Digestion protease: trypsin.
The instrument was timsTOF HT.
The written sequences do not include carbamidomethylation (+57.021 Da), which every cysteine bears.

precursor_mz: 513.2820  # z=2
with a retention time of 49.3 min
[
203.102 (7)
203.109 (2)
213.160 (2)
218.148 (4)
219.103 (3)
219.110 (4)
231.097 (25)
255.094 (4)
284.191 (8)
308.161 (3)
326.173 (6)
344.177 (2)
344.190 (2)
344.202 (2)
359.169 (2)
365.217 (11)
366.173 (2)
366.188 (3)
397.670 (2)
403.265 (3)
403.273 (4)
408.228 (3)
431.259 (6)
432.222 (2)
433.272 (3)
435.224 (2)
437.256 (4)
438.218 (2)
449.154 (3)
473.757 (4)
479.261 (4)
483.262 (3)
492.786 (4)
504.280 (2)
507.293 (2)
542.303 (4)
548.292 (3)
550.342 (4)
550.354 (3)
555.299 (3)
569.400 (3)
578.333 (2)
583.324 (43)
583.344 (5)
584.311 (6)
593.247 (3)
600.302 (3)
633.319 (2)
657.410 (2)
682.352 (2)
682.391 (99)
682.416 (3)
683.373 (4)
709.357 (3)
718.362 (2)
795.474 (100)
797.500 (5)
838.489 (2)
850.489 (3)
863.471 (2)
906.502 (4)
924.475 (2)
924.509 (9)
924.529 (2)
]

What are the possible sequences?
1) TEIVAFFAK (prob. 99%)

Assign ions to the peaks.
a2 (203.102); internal IV (213.160); y2 (218.148); internal AF (219.110); b2 (231.097); b3-H2O (326.173); b3 (344.177); y3 (365.217); precursor-H2O++ (504.280); y5 (583.324); y6 (682.391); y7 (795.474); y8-H2O (906.502); y8 (924.509)